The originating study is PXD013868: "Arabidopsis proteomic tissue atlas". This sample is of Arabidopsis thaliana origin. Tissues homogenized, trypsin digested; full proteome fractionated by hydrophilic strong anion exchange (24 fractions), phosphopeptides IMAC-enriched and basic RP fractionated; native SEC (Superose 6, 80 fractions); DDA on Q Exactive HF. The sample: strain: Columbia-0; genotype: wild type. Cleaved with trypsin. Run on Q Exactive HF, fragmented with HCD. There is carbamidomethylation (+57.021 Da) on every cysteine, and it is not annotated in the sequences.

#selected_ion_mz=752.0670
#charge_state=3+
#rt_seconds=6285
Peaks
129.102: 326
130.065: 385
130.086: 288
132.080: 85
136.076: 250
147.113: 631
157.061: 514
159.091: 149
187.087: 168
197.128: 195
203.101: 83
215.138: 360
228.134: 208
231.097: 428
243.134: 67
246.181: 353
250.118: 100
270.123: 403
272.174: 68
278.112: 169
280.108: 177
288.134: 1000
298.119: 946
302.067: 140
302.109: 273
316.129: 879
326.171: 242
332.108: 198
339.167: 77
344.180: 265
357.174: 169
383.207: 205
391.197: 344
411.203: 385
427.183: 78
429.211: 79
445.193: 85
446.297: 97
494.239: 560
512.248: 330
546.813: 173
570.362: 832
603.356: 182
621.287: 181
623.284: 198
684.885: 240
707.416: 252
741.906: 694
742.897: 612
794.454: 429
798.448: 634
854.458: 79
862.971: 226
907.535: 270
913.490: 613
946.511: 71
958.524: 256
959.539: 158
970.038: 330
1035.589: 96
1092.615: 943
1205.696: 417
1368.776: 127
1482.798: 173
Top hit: EWLTEINYLGQLSHPNLVK
P(correct): 0.99
Modifications: none; Elemental formula: C104H160N26O30; Explained intensity: 75%; Bond coverage: 15 of 18; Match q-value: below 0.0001; Neutral mass: 2253.179 Da; Order not fixed by the main ion series: E1-W2, P15-L17
Peaks accounted for: {"288.134": "a2", "298.119": "b2-H2O", "1092.615": "y10", "316.129": "b2", "570.362": "y5", "741.906": "y13++", "798.448": "y14++", "147.113": "y1", "913.490": "y16++", "794.454": "y7", "231.097": "internal TE", "1205.696": "y11", "411.203": "b3-H2O", "215.138": "internal LT", "246.181": "y2", "391.197": "internal INY", "512.248": "b4-H2O", "970.038": "y17++", "129.102": "y1-H2O", "130.086": "y1-NH3", "907.535": "y8", "344.180": "internal LTE", "707.416": "y6", "136.076": "immonium Y", "326.171": "internal LTE-H2O", "684.885": "y12++", "862.971": "y15++", "228.134": "internal IN", "197.128": "internal LT-H2O", "603.356": "y11++", "546.813": "y10++", "1482.798": "y13", "278.112": "internal NY", "357.174": "internal EIN", "159.091": "immonium W", "1368.776": "y12", "250.118": "internal NY-CO", "1035.589": "y9", "203.101": "internal TE-CO", "429.211": "b3", "854.458": "y15-NH3++", "339.167": "internal EIN-H2O", "243.134": "internal EI"}